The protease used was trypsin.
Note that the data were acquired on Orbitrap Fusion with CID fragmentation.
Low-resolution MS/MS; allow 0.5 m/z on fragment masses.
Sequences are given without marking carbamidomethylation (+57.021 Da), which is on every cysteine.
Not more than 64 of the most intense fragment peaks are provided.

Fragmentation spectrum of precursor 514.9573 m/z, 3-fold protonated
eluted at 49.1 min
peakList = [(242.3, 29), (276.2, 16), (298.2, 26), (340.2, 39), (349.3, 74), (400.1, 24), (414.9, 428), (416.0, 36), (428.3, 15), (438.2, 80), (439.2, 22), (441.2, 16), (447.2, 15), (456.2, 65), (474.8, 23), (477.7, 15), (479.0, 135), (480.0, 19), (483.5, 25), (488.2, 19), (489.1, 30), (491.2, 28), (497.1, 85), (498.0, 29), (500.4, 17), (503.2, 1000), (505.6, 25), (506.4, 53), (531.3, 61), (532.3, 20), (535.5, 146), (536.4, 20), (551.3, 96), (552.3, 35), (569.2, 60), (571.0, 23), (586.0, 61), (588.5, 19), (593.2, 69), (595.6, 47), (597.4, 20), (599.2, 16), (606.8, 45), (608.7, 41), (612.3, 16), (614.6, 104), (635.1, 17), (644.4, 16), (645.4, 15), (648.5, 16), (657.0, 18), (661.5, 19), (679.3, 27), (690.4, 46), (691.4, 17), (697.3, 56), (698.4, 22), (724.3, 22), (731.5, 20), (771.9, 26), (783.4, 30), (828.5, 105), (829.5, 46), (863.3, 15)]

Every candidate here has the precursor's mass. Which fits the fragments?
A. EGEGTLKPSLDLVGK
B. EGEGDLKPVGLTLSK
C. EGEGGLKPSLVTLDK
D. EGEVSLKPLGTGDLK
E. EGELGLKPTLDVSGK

Best fit: A
How many b and y ions match? 13 for A, 6 for B, 6 for C, 6 for D and 5 for E.

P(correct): 0.99
Marked peaks:
298.2 → b_3-H2O
414.9 → y_8++
456.2 → b_5-H2O
479.0 → y_9++
531.3 → y_5
532.3 → y_5 isotope
535.5 → y_10++
586.0 → y_11++
614.6 → y_12++
731.5 → y_7
828.5 → y_8
829.5 → y_8 isotope